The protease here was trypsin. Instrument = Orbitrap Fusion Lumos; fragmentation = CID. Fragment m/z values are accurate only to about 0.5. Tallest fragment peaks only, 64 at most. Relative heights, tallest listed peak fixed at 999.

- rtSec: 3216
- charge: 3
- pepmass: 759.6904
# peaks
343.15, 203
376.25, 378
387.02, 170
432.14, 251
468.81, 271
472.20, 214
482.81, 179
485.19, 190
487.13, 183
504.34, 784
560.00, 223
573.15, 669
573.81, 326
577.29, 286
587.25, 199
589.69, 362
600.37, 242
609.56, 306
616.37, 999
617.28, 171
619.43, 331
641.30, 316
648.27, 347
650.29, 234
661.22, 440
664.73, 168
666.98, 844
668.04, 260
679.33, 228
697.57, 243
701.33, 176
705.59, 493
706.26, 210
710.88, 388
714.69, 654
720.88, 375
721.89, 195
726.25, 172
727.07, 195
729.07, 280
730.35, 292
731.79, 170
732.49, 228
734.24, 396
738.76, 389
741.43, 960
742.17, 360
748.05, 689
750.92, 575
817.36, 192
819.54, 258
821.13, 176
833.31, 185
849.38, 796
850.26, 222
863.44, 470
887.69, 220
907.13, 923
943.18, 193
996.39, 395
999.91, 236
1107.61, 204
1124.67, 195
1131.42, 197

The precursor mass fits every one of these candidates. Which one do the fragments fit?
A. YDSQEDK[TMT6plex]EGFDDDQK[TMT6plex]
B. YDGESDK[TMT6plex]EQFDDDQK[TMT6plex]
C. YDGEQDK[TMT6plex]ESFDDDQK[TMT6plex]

B
How many b and y ions match? 10 for A, 15 for B and 11 for C.

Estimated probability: 98%
Labelled peaks: 376.25 -> y1, 504.34 -> y2, 577.29 -> b8 2+, 619.43 -> y3, 641.30 -> b9 2+, 648.27 -> y12 3+, 666.98 -> y13 3+ or b6, 705.59 -> y14 3+, 714.69 -> b10 2+, 734.24 -> y4, 849.38 -> y5, 850.26 -> y5 13C, 863.44 -> y10 2+, 887.69 -> b13 2+, 907.13 -> y11 2+, 996.39 -> y6, 999.91 -> y13 2+, 1124.67 -> y7